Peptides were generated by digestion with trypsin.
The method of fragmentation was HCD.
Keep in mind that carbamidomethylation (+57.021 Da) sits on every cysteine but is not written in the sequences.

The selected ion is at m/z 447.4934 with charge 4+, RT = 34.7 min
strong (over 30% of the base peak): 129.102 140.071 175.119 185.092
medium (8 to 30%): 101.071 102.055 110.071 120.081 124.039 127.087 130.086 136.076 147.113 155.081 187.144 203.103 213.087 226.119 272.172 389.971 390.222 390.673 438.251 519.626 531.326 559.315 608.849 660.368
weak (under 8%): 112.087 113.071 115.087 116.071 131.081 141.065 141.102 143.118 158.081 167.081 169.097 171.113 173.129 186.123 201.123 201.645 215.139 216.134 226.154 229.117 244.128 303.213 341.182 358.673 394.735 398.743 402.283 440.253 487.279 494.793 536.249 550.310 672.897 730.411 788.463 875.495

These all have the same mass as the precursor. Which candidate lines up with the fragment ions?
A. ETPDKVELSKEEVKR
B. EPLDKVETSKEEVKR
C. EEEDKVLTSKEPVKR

A, ETPDKVELSKEEVKR.

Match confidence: 99%
Peak labels: a(1)+ at 102.055, imm R-NH3 at 112.087, y(1)+ at 175.119, y(3)++ at 201.645, a(2)+ at 203.103, b(2)-H2O+ at 213.087, y(2)+ at 303.213, int. PDK at 341.182, y(13)++++ at 389.971, y(13)++++ iso1 at 390.222, y(6)++ at 394.735, y(3)+ at 402.283, y(7)++ at 438.251, int. PDKV at 440.253, y(12)+++ at 487.279, y(8)++ at 494.793, y(13)+++ at 519.626, y(4)+ at 531.326, y(9)-H2O++ at 550.310, y(9)++ at 559.315, y(10)++ at 608.849, y(5)+ at 660.368, y(11)++ at 672.897, y(12)++ at 730.411, y(6)+ at 788.463, y(7)+ at 875.495